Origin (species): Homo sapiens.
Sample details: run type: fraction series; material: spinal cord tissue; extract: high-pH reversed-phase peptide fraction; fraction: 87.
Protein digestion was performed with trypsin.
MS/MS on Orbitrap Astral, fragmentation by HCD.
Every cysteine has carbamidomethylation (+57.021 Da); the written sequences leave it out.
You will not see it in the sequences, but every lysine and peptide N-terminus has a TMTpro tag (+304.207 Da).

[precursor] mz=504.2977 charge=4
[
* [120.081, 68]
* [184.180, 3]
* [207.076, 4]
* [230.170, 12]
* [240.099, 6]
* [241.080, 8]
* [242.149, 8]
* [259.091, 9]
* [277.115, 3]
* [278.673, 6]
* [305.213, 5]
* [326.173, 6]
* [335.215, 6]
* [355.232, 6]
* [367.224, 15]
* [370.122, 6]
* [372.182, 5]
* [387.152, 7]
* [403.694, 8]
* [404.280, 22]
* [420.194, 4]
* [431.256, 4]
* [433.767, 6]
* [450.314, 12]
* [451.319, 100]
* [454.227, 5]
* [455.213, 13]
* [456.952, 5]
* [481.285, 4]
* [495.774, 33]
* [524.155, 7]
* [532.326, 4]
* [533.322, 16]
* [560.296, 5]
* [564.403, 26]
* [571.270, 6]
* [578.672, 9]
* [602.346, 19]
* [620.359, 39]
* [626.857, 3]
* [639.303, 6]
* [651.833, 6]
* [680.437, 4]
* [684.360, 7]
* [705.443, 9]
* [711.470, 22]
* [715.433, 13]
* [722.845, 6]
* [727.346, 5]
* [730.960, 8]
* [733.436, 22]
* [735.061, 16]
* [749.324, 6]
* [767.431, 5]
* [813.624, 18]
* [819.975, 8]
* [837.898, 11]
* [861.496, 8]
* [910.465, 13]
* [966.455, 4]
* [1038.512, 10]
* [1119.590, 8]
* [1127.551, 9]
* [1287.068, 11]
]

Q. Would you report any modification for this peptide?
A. No, there is none to report.

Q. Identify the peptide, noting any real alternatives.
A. VESLQEEIAFLK
Confidence: secure

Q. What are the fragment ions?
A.
mz,ion
120.081,Imm-F
241.080,int EE-H2O
242.149,int LQ
259.091,int EE
305.213,whole tag
387.152,int QEE
404.280,b1
451.319,y1
533.322,b2
564.403,y2
602.346,b3-H2O
620.359,b3
705.443,a4
711.470,y3
715.433,b4-H2O
733.436,b4
861.496,b5
1119.590,b7